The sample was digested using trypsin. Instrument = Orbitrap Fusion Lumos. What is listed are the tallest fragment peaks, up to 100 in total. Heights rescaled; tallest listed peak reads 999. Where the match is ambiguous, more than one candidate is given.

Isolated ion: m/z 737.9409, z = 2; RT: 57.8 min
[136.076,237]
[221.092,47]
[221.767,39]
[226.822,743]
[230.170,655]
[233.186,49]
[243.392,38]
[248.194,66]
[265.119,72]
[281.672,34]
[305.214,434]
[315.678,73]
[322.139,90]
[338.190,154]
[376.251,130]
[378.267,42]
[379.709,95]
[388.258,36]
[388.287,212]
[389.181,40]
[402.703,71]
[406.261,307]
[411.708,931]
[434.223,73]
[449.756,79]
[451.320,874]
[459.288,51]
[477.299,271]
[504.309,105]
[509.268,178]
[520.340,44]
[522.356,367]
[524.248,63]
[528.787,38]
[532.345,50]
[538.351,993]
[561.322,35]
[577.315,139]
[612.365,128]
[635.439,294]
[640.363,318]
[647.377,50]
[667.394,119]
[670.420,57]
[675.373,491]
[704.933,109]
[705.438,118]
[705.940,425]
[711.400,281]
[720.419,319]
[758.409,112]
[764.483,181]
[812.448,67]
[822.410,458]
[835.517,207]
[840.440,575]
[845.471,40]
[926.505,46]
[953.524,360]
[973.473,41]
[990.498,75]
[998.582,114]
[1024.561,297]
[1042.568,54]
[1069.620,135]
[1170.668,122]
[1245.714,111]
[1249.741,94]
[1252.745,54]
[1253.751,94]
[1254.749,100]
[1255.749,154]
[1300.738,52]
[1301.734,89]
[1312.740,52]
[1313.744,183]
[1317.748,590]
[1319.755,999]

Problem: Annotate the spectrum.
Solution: 451.320 = y1; 522.356 = y2; 635.439 = y3; 764.483 = y4; 835.517 = y5; 998.582 = y6; 1069.620 = y7; 406.261 = b1; 477.299 = b2; 640.363 = b3; 711.400 = b4; 840.440 = b5; 953.524 = b6; 1024.561 = b7; 459.288 = b2-H2O; 378.267 = a1; 612.365 = a3; 812.448 = a5; 136.076 = immonium Y; 305.214 = cleaved tag

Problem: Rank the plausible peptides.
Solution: (+304.21)-TAYAELAK(+304.21) 99%

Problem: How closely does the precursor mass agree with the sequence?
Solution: Expected m/z 737.9417; deviation -1.1 ppm.

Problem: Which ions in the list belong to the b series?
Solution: b1, b2, b3, b4, b5, b6 and b7.

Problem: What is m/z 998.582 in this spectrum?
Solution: Ion: y6. m/z: 998.582. Corresponds to the last 6 residues (YAELAK), charge 1+.